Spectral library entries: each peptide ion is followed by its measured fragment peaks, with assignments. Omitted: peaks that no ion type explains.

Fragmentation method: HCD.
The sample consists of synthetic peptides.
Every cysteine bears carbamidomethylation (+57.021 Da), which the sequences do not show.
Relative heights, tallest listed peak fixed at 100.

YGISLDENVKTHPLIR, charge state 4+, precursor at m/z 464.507
507.951 100% (y13³⁺)
564.653 51% (y15³⁺)
136.076 49% (imm(Y))
761.422 47% (y13²⁺)
661.364 36% (y11²⁺)
460.252 32% (parent-NH3⁴⁺)
545.645 31% (y14³⁺)
478.940 21% (y12³⁺)
221.092 19% (b2)
249.674 17% (y4²⁺)
173.129 16% (int(IS-CO))
143.118 15% (int(GI-CO))
460.503 13% (parent-NH3⁴⁺ isotope)
717.908 13% (y12²⁺)
460.006 11% (parent-H2O⁴⁺)
201.123 10% (int(IS))
603.847 9% (y10²⁺)
441.246 8% (y11³⁺)
171.113 7% (int(GI))
193.097 7% (a2)
539.332 6% (y9²⁺)
498.339 6% (y4)
402.904 5% (y10³⁺)
Confidence: almost certain, 99%

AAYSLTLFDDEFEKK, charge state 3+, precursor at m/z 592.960
817.902 100% (y13²⁺)
736.370 52% (y12²⁺)
143.082 34% (b2)
545.603 30% (y13³⁺)
115.087 30% (a2)
136.076 28% (imm(Y))
692.854 20% (y11²⁺)
636.312 17% (y10²⁺)
853.420 14% (y14²⁺)
586.958 6% (parent-H2O³⁺)
306.145 6% (b3)
808.897 6% (y13-H2O²⁺)
585.788 5% (y9²⁺)
251.103 4% (int(YS))
1057.483 4% (y8)
529.246 3% (y8²⁺)
275.208 3% (y2)
393.177 3% (b4)
727.365 2% (y12-H2O²⁺)
223.108 2% (int(YS-CO))
910.413 2% (y7)
207.113 2% (int(AY-CO))
795.388 2% (y6)
569.281 1% (y14³⁺)
1170.568 1% (y9)
375.165 1% (b4-H2O)
235.107 1% (int(AY))
680.361 1% (y5)
488.250 1% (b5-H2O)
147.113 1% (y1)
1271.617 1% (y10)
465.234 1% (int(YSLT))
120.081 1% (imm(F))
215.139 1% (int(LT))
844.416 1% (y14-H2O²⁺)
Confidence: almost certain, 99%

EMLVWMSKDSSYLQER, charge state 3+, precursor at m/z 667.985
765.356 100% (y12²⁺)
672.316 42% (y11²⁺)
871.431 31% (y14²⁺)
814.891 30% (y13²⁺)
356.164 18% (b3-H2O)
606.796 18% (y10²⁺)
545.306 12% (y4)
261.090 11% (b2)
136.076 10% (imm(Y))
641.305 10% (b5-H2O)
233.095 9% (a2)
432.219 9% (y3)
708.374 9% (y5)
374.172 9% (b3)
997.456 8% (y8)
795.399 6% (y6)
756.357 6% (y12-H2O²⁺)
Confidence: almost certain, 99%